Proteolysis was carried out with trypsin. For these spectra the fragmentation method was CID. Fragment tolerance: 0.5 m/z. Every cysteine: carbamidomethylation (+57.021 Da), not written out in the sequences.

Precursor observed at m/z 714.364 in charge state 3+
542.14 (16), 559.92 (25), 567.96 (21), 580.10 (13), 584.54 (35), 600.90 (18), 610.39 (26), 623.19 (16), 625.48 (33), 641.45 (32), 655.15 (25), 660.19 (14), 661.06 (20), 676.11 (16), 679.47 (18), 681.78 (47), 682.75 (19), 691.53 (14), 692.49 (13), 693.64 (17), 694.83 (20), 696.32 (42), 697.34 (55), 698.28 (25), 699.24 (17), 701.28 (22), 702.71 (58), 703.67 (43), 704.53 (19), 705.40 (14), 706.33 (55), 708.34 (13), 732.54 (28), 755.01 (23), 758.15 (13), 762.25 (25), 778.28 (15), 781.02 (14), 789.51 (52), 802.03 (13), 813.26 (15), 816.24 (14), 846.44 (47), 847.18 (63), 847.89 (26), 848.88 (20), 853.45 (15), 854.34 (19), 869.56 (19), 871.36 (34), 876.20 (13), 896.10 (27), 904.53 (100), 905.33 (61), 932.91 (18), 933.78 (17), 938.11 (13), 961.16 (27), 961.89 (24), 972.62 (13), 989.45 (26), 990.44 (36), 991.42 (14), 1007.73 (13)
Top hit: YGLDDNTIDFIGHALALHR - 0.99
Elemental formula: C96H145N27O29 | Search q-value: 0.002
Interpreted peaks: {"y10^2+": 567.96, "y11^2+": 625.48, "y12^2+": 681.78, "y13^2+": 732.54, "y14^2+": 789.51, "y15^2+": 847.18, "y16^2+": 904.53, "y17^2+": 961.16, "y18^2+ or b9-H2O": 989.45}